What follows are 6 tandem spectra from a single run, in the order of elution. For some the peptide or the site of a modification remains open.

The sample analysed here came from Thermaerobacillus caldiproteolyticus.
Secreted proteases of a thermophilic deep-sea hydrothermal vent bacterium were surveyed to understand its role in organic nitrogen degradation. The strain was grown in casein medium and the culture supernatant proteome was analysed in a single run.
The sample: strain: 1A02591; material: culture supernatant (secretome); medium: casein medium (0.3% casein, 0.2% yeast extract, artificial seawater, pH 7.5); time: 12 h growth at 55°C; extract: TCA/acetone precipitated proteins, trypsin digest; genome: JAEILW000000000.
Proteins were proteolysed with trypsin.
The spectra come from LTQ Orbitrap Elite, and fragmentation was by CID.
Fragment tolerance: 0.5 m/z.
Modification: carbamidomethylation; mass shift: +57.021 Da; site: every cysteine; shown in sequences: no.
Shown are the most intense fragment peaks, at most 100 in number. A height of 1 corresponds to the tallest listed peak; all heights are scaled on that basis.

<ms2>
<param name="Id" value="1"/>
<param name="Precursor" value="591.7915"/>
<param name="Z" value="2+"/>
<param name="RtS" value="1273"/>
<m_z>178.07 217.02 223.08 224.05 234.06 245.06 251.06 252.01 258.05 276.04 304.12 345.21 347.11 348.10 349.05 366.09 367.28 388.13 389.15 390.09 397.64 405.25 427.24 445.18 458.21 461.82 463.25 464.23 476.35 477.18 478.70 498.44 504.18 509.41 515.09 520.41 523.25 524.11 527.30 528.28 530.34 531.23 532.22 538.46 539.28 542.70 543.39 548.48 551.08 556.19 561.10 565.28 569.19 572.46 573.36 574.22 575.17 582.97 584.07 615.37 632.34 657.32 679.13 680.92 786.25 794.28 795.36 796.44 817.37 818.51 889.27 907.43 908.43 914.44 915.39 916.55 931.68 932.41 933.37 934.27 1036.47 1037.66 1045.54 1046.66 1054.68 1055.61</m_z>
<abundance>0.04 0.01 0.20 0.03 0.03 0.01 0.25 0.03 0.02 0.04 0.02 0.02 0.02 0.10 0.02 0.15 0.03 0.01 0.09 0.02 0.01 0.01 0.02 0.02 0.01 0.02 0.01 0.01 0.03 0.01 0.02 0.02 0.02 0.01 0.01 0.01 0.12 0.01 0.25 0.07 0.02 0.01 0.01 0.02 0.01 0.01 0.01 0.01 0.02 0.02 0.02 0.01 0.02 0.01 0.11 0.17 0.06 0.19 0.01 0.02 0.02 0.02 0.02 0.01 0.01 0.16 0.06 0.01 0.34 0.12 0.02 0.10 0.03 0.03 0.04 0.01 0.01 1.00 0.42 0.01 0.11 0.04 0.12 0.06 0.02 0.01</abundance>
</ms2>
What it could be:
1) HIN[Deamidated]GQQDIEK, probability 0.99
Explained intensity: 72% | Backbone bonds with an ion: 8 of 9 | Protein match: Adenylate kinase (adk, A0A7V9Z9X3) | Taxon: Thermaerobacillus caldiproteolyticus | Order not shown by the fragments: G4-Q5
Matched peaks:
932.41 y(8)
933.37 y(8) isotope
817.37 y(7)
251.06 b(2)
223.08 a(2)
582.97 precursor-H2O^2+
794.28 b(7)
366.09 b(3)
1045.54 y(9)
523.25 y(9)^2+ or a(5)
818.51 y(7) isotope
1036.47 b(9)
348.10 b(3)-H2O
907.43 b(8)
389.15 y(3)
795.36 b(7) isotope
1046.66 y(9) isotope
915.39 y(8)-NH3
1037.66 b(9) isotope
276.04 y(2)
908.43 b(8) isotope
234.06 b(2)-NH3
914.44 y(8)-H2O
367.28 b(3) isotope
504.18 y(4)
632.34 y(5)
390.09 y(3) isotope
916.55 y(8)-NH3 isotope

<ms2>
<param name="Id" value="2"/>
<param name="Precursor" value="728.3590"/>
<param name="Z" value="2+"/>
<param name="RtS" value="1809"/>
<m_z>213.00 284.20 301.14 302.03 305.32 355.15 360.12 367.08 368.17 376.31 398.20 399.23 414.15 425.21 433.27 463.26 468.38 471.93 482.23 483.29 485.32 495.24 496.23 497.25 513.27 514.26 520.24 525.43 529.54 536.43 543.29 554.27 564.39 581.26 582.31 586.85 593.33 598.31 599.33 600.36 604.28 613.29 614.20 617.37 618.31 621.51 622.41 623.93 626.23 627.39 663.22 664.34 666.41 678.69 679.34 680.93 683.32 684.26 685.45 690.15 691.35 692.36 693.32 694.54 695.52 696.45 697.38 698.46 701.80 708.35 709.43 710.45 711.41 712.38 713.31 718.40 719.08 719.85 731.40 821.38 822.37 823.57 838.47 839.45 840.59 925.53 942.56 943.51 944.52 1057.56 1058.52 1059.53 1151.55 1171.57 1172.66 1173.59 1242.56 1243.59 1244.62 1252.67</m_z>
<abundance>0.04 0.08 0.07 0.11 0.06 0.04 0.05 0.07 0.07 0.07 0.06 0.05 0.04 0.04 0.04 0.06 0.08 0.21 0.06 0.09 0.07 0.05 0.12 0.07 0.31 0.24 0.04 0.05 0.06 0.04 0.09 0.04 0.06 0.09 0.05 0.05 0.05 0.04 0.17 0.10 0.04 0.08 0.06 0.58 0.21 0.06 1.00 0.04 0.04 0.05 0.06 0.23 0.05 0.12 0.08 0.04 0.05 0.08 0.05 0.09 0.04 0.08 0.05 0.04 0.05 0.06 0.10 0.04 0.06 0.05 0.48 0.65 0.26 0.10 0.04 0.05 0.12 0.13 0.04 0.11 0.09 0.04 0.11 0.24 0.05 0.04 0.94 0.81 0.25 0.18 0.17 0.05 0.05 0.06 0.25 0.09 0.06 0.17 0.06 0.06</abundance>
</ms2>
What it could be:
1) VLANDPN[Deamidated]NPGSATGK, probability 0.65
2) VLAN[Deamidated]DPNNPGSATGK, probability 0.30
The site of the modification is ambiguous.
Protein match: Major intracellular serine protease (HNR31_003402, A0A7V9Z9R1) | Taxon: Thermaerobacillus caldiproteolyticus
Matched peaks for the leading candidate:
622.41 y(13)^2+
943.51 y(10)
617.37 y(7)
513.27 b(5)
1172.66 y(12)
944.52 y(10) isotope
839.45 b(8)
618.31 y(7) isotope
599.33 y(7)-H2O
1058.52 y(11)
1243.59 y(13)
496.23 b(5)-NH3
821.38 b(8)-H2O
697.38 a(7)
1173.59 y(12) isotope
284.20 b(3)
376.31 y(4)
485.32 a(5)
463.26 y(5)
1244.62 y(13) isotope
305.32 y(3)
398.20 b(4)
1252.67 b(13)
840.59 b(8) isotope
586.85 y(12)^2+
1151.55 b(12)
708.35 b(7)-NH3
593.33 b(6)-NH3
495.24 b(5)-H2O
1059.53 y(11) isotope
925.53 y(10)-H2O
520.24 y(6)
731.40 y(8)

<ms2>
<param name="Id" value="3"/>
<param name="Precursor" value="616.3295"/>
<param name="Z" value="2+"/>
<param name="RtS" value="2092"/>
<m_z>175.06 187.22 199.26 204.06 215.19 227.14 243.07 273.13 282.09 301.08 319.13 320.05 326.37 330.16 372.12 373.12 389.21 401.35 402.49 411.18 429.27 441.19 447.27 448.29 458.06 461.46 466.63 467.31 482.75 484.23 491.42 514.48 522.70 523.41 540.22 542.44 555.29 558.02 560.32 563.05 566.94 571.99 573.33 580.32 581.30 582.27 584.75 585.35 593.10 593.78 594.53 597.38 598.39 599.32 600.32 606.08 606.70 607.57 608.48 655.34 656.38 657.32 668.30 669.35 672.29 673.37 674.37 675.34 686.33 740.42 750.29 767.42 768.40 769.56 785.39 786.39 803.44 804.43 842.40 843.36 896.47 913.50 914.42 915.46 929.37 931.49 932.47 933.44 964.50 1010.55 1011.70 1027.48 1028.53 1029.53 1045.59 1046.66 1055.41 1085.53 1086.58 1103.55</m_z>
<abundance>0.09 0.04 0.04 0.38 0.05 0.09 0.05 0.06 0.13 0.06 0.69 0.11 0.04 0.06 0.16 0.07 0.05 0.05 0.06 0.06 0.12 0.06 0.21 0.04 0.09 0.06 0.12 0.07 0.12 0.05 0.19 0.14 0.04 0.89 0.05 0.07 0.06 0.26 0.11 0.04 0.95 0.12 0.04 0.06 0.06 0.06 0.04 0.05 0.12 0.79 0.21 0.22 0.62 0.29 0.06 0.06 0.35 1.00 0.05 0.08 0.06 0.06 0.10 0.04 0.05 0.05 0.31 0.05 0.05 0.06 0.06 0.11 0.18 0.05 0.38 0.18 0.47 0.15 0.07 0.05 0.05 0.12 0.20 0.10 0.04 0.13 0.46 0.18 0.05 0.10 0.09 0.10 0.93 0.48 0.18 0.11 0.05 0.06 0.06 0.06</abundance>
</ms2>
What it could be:
1) VSLEENIKN[Deamidated]GK, probability 0.99
Explained intensity: 57% | Backbone bonds with an ion: 10 of 10 | Protein match: Alkyl hydroperoxide reductase subunit AhpC (HNR31_000931, A0A7W0BX40) | Taxon: Thermaerobacillus caldiproteolyticus | Order not shown by the fragments: none
Matched peaks:
607.57 precursor-H2O^2+
566.94 y(10)^2+
1028.53 b(9)
523.41 y(9)^2+
319.13 y(3)
1029.53 b(9) isotope
803.44 y(7)
932.47 y(8)
785.39 b(7)
204.06 y(2)
674.37 y(6)
447.27 y(4)
914.42 y(8)-H2O
933.44 y(8) isotope
1045.59 y(9)
768.40 b(7)-NH3
804.43 y(7) isotope
282.09 b(3)-H2O
913.50 b(8)
429.27 b(4)
767.42 b(7)-H2O
1046.66 y(9) isotope
560.32 y(5)
1010.55 b(9)-H2O
655.34 b(6)-NH3
657.32 y(6)-NH3
411.18 b(4)-H2O
1085.53 b(10)
675.34 y(6) isotope
672.29 b(6)
769.56 b(7)-NH3 isotope
540.22 b(5)-H2O
896.47 b(8)-NH3
448.29 y(4) isotope

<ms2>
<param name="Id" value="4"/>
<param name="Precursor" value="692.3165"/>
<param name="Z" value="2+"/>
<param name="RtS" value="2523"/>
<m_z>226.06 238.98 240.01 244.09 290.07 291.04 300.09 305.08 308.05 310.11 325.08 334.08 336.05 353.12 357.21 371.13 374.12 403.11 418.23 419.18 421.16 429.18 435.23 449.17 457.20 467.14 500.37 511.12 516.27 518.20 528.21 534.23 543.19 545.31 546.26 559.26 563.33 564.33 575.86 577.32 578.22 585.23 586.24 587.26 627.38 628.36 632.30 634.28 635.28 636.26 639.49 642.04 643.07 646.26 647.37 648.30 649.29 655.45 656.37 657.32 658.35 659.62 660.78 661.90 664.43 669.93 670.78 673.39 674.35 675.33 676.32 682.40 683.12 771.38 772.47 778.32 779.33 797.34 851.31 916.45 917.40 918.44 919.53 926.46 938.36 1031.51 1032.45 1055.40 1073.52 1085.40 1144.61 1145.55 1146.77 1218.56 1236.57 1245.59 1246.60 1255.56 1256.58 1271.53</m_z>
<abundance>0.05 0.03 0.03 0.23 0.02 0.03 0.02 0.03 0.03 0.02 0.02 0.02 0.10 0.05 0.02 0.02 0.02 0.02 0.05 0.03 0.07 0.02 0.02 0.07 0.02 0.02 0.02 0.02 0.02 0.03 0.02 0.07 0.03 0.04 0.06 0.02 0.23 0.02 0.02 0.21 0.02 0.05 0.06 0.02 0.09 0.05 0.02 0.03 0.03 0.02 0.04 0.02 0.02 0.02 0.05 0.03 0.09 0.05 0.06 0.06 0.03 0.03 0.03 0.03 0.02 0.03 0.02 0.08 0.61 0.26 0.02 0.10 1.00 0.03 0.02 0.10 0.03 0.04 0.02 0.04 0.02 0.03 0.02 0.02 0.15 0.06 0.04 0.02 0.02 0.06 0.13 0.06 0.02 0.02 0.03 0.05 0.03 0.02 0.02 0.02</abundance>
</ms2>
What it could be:
1) HTIDTNDEFYK via the M+1 peak, probability 0.99
Explained intensity: 29% | Backbone bonds with an ion: 9 of 10 | Protein match: M3 family oligoendopeptidase (HNR31_001020, A0A7V9Z563) | Taxon: Thermaerobacillus caldiproteolyticus | Order not shown by the fragments: T5-N6
Matched peaks:
683.12 precursor-H2O^2+
1144.61 y(9)
682.40 b(6)
449.17 b(4)-H2O
1145.55 y(9) isotope
586.24 y(4)
1031.51 y(8)
1245.59 y(10)
916.45 y(7)
1032.45 y(8) isotope
1246.60 y(10) isotope
1236.57 b(10)
457.20 y(3)
1073.52 b(9)
587.26 y(4) isotope
917.40 y(7) isotope

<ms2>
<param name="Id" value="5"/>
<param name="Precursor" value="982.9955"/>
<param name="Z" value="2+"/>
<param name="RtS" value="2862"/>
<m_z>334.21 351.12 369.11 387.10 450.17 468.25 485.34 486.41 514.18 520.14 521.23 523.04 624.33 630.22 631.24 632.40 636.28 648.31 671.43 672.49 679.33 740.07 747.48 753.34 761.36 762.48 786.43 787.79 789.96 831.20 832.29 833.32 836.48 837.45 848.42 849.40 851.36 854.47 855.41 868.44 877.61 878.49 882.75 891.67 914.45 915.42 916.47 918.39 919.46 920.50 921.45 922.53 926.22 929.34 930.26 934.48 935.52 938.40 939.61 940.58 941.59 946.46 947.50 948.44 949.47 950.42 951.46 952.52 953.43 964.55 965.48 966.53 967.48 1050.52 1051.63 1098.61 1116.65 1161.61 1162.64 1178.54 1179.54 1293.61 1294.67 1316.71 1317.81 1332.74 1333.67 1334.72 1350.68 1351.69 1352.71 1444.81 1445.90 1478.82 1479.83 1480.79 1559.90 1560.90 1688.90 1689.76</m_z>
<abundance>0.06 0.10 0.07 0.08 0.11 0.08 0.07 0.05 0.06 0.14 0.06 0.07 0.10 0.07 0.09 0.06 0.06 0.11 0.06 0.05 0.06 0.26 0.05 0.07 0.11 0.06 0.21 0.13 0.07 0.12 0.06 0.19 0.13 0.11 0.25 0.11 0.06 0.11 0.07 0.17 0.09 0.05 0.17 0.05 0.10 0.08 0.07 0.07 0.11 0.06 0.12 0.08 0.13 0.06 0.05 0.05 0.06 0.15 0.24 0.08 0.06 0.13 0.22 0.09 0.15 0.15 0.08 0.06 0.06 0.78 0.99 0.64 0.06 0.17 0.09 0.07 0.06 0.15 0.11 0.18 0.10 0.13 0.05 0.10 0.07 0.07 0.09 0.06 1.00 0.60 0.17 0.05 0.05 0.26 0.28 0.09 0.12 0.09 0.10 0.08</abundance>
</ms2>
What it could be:
1) LSVSVKGDQTTSLQDEEK via the M+1 peak, probability 0.99
Explained intensity: 44% | Backbone bonds with an ion: 14 of 17 | Protein match: Malate synthase G (glcB, A0A7V9Z887) | Taxon: Thermaerobacillus caldiproteolyticus | Order not shown by the fragments: V3-V5, E17-K18
Matched peaks:
1350.68 y(12)
1351.69 y(12) isotope
1479.83 y(13) isotope
740.07 y(13)^2+
1478.82 y(13)
848.42 y(7)
786.43 b(8)
1178.54 y(10)
1050.52 y(9)
882.75 y(16)^2+
949.47 y(8)
520.14 y(4)
1293.61 y(11)
926.22 y(17)^2+
1559.90 b(15)
761.36 y(6)
849.40 y(7) isotope
648.31 y(5)
1179.54 y(10) isotope
914.45 b(9)
1688.90 b(16)
1316.71 b(13)
631.24 y(5)-NH3
1051.63 y(9) isotope
1560.90 b(15) isotope
1689.76 b(16) isotope
468.25 b(5)-H2O
630.22 y(5)-H2O
369.11 b(4)-H2O
1332.74 y(12)-H2O
1317.81 b(13) isotope
1098.61 b(11)-H2O
521.23 y(4) isotope
671.43 b(7)
762.48 y(6) isotope
1116.65 b(11)
1445.90 b(14) isotope
1444.81 b(14)
1294.67 y(11) isotope

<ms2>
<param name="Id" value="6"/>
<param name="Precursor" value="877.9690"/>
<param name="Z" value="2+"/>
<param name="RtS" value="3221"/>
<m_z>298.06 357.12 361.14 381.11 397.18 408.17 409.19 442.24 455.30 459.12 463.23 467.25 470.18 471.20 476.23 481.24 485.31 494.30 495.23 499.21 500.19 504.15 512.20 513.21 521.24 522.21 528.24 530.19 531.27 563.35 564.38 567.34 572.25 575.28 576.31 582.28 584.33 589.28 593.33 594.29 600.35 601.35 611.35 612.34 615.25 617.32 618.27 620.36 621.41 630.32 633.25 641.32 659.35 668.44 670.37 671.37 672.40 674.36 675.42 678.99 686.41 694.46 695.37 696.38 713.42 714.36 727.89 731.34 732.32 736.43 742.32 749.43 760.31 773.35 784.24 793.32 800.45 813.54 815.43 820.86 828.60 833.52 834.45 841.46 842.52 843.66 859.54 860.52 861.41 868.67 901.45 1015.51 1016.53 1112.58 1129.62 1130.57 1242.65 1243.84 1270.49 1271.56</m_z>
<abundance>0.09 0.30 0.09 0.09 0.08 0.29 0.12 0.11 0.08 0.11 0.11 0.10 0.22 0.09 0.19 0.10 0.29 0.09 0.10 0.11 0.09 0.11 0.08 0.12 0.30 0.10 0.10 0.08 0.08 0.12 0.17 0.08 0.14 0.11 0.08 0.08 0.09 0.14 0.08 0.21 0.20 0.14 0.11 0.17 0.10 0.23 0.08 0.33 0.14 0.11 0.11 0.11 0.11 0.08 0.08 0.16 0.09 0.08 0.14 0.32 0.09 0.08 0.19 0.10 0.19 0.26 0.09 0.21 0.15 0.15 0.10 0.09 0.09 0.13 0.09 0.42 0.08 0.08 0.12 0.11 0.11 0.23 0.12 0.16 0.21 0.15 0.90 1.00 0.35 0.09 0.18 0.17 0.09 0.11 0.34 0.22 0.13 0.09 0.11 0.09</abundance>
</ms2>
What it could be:
1) VALNN[Deamidated]LNNTEADKPIK, probability 0.40
2) VALN[Deamidated]NLNNTEADKPIK, probability 0.35
3) VALNNLN[Deamidated]NTEADKPIK, probability 0.10
4) VALNNLNN[Deamidated]TEADKPIK, probability 0.10
The site of the modification is ambiguous.
Protein match: Uncharacterized protein (HNR31_000667, A0A7V9Z4S7) | Taxon: Thermaerobacillus caldiproteolyticus
Matched peaks for the leading candidate:
793.32 y(14)^2+
1129.62 y(10)
357.12 y(3)
485.31 y(4)
1130.57 y(10) isotope
600.35 y(5)
901.45 y(8)
1015.51 y(9)
671.37 y(6)
1242.65 y(11)
513.21 b(5)
1270.49 b(12)
828.60 y(15)^2+
1112.58 y(10)-NH3
495.23 b(5)-H2O
1016.53 y(9) isotope
1243.84 y(11) isotope
381.11 b(4)-NH3
1271.56 b(12) isotope
672.40 y(6) isotope
800.45 y(7)